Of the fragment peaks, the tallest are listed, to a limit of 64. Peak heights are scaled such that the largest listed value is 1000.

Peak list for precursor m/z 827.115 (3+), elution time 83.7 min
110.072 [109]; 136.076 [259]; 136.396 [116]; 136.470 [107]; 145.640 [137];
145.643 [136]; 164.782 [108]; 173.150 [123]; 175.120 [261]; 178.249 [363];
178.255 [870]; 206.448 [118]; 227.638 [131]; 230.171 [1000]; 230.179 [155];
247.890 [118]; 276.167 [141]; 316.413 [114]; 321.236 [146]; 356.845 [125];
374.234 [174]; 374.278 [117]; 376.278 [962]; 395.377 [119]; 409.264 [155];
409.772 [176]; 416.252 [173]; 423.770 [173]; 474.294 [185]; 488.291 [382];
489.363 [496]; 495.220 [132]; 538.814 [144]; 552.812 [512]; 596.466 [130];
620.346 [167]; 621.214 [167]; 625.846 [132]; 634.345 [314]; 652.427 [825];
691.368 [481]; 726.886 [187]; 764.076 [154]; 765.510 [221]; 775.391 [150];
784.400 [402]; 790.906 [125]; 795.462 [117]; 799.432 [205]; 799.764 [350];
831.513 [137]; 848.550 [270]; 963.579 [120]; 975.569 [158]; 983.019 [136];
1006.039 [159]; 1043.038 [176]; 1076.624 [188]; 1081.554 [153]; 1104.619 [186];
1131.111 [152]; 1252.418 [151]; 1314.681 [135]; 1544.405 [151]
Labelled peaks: 376.278 -> y1 | 489.363 -> y2 | 652.427 -> y3 | 765.510 -> y4 | 374.234 -> b2^2 | 423.770 -> b3^2 | 975.569 -> b4 | 488.291 -> b4^2 | 1104.619 -> b5 | 552.812 -> b5^2 | 634.345 -> b6^2 | 691.368 -> b7^2 | 726.886 -> b8^2 | 784.400 -> b9^2 | 848.550 -> y5-64 | 963.579 -> y6-64 | 775.391 -> b9-18^2 | 1076.624 -> a5 | 136.076 -> immonium Y | 230.171 -> tag ion
First choice: (tmt)-K(tmt)C(cam)VEEYNADM(ox)IYLK(tmt) - confident
Molecular formula: C102[13C]12H182N21[15N]3O32S2; Bonds covered: 12 of 13; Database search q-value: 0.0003; Species: Desulfitobacterium hafniense; Order taken from the database: K1-C2

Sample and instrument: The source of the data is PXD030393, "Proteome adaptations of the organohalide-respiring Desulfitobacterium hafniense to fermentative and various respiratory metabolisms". The sample was obtained from Desulfitobacterium hafniense DCB-2. Sample conditions: strain: DCB-2; material: cells; extract: OFF-Gel peptide fraction; fraction: 03. The sample was digested using trypsin. The mass spectrometer used was Orbitrap Fusion Lumos, with HCD as the fragmentation method.